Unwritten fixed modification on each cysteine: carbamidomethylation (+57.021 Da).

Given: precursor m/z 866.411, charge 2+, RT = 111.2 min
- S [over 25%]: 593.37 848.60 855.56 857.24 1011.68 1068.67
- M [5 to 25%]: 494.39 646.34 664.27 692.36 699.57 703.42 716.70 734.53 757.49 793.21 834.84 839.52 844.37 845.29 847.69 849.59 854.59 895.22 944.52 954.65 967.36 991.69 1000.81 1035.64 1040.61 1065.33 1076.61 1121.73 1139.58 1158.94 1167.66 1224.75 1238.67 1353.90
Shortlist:
* FACEGVGGVYVVFDGR, 0.99
Modifications: only the fixed ones; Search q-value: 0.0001; Protein match: L-asparaginase 1 (ansA, P26900); Position in protein: 132-147; Species: Bacillus subtilis; Residues the ladder does not order: F13-R16
Interpreted peaks: [(494.39, "y4"), (593.37, "y5"), (692.36, "y6"), (855.56, "y7"), (954.65, "y8"), (1011.68, "y9"), (1068.67, "y10"), (1167.66, "y11"), (1224.75, "y12"), (1353.90, "y13"), (757.49, "y14^2+"), (793.21, "y15^2+"), (664.27, "b6"), (1040.61, "b10"), (1139.58, "b11"), (1238.67, "b12"), (646.34, "b6-18"), (703.42, "b7-18"), (1121.73, "b11-18"), (857.24, "p-18^2+")]

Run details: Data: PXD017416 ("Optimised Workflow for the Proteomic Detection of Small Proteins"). Sampled organism(s): Bacillus subtilis subsp. subtilis str. 168. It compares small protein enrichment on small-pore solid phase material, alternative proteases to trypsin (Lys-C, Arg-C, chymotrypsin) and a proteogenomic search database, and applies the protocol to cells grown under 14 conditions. Experimental condition: strain: 168 trp+; material: cells; extract: trypsin digest; method: LTQ Orbitrap Elite, CID. Cleaved with trypsin. MS2 fragmentation method: CID. Fragments were measured at unit resolution, so match them within 0.5 m/z.